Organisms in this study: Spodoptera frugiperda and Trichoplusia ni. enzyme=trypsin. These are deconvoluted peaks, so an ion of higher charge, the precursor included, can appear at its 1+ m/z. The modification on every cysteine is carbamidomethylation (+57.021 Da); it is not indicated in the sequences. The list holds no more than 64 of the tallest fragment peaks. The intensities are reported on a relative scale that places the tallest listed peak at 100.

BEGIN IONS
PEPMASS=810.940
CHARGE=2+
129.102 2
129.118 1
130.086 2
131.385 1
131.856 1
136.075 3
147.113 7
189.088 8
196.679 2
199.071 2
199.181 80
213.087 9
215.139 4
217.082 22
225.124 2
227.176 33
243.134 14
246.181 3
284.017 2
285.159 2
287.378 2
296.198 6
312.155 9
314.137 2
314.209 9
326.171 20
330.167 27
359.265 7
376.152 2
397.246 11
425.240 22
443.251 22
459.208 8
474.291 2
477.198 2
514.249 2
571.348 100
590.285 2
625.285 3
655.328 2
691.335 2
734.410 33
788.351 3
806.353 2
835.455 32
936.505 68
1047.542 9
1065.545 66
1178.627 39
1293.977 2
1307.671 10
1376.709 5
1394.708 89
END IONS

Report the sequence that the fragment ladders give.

The precursor's neutral mass is 1619.865 Da, given m/z 810.940 and charge 2+.

y series, read from the C-terminus, starting from water plus a proton (19.018):
y1 147.113: +128.095 = K
y2 246.181: +99.068 = V
y3 359.265: +113.084 = L/I
y4 474.291: +115.026 = D
y5 571.348: +97.057 = P
y6 734.410: +163.062 = Y
y7 835.455: +101.045 = T
y8 936.505: +101.050 = T
y9 1065.545: +129.040 = E
y10 1178.627: +113.082 = L/I
y11 1307.671: +129.044 = E
y12 1394.708: +87.037 = S
Mass difference, last y ion to MH+: 226.16 = maybe L/I + L/I

The b-ion series, read from the N-terminus, with a start of 1.007 (one proton):
b2 227.176: +226.169 = maybe L/I + L/I
b3 314.209: +87.033 = S
b4 443.251: +129.042 = E

What the steps support is {226.169}SELETTYPDLVK; they leave the rest open. Leu and Ile weigh the same, so both are written L.

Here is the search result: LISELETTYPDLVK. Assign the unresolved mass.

226.169: LI, 226.168 by calculation
The whole peptide comes to 1619.866 Da, against 1619.865 measured.

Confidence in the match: 0.99
Ions assigned: 129.102 = y1-H2O, 130.086 = y1-NH3, 136.075 = immonium Y, 147.113 = y1, 189.088 = int(SE-CO), 199.071 = int(SE-H2O), 199.181 = a2, 213.087 = int(PD), 215.139 = int(EL-CO), 217.082 = int(SE), 225.124 = int(EL-H2O), 227.176 = b2, 243.134 = int(EL), 246.181 = y2, 296.198 = b3-H2O, 312.155 = int(ISE-H2O), 314.209 = b3, 326.171 = int(PDL), 330.167 = int(ISE), 359.265 = y3, 376.152 = int(YPD), 425.240 = b4-H2O, 443.251 = b4, 459.208 = int(SELE), 474.291 = y4, 477.198 = int(TYPD), 571.348 = y5, 734.410 = y6, 835.455 = y7, 936.505 = y8, 1047.542 = y9-H2O, 1065.545 = y9, 1178.627 = y10, 1307.671 = y11, 1376.709 = y12-H2O, 1394.708 = y12